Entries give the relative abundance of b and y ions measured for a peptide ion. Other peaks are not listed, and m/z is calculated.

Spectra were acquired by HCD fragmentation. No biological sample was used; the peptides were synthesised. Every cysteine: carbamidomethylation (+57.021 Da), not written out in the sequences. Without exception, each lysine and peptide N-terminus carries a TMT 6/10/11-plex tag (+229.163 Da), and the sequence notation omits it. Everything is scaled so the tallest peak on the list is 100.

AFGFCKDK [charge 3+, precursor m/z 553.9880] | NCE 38
> 301.21, 53% = b1
> 376.28, 100% = y1
> 424.78, 7% = y3++
> 448.28, 19% = b2
> 491.30, 21% = y2
> 504.80, 14% = y4++
> 505.30, 19% = b3
> 578.33, 9% = y5++
> 585.33, 9% = b6++
> 606.84, 42% = y6++
> 642.84, 63% = b7++
> 652.37, 30% = b4
> 680.38, 53% = y7++
> 812.40, 5% = b5

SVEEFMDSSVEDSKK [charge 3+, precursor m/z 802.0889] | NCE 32
> 317.20, 16% = b1
> 367.27, 2% = y2++
> 376.28, 24% = y1
> 410.79, 100% = y3++
> 416.27, 13% = b2
> 468.30, 21% = y4++
> 532.82, 11% = y5++
> 545.31, 18% = b3
> 582.36, 6% = y6++
> 625.87, 7% = y7++
> 669.39, 65% = y8++
> 674.36, 23% = b4
> 726.90, 9% = y9++
> 733.53, 3% = y2
> 792.42, 22% = y10++
> 820.57, 10% = y3
> 821.42, 21% = b5
> 865.96, 15% = y11++
> 930.48, 13% = y12++
> 935.59, 8% = y4
> 952.46, 8% = b6
> 995.00, 13% = y13++
> 1015.00, 7% = b14++
> 1044.53, 11% = y14++
> 1064.64, 12% = y5
> 1067.49, 30% = b7
> 1154.52, 4% = b8
> 1241.56, 5% = b9
> 1250.74, 2% = y7
> 1337.77, 3% = y8
> 1340.62, 1% = b10
> 1452.79, 4% = y9
> 1469.67, 4% = b11
> 1584.69, 15% = b12

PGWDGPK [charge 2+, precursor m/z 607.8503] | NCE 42
> 323.19, 3% = y4++
> 376.28, 24% = y1
> 384.24, 16% = b2
> 473.33, 22% = y2
> 530.35, 100% = y3
> 570.32, 12% = b3
> 645.38, 14% = y4
> 685.35, 64% = b4
> 742.37, 8% = b5
> 888.48, 5% = y6

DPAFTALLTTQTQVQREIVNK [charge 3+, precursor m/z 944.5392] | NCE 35
> 345.20, 65% = b1
> 376.28, 42% = y1
> 442.25, 3% = b2
> 490.32, 11% = y2
> 513.29, 7% = b3
> 589.39, 9% = y3
> 660.36, 10% = b4
> 702.47, 3% = y4
> 722.43, 3% = y10++
> 761.40, 8% = b5
> 786.46, 6% = y11++
> 832.44, 14% = b6
> 836.98, 5% = y12++
> 887.50, 11% = y13++
> 944.05, 100% = y14++
> 945.52, 13% = b7
> 1000.59, 8% = y15++
> 1036.11, 9% = y16++
> 1058.61, 11% = b8
> 1065.57, 4% = b17++
> 1086.63, 16% = y17++
> 1115.67, 3% = y7
> 1159.66, 7% = b9
> 1160.17, 8% = y18++
> 1171.65, 5% = b19++
> 1228.67, 4% = b20++
> 1244.21, 52% = y20++
> 1571.91, 4% = y11
> 1672.95, 4% = y12
> 1774.00, 7% = y13
> 1887.09, 4% = y14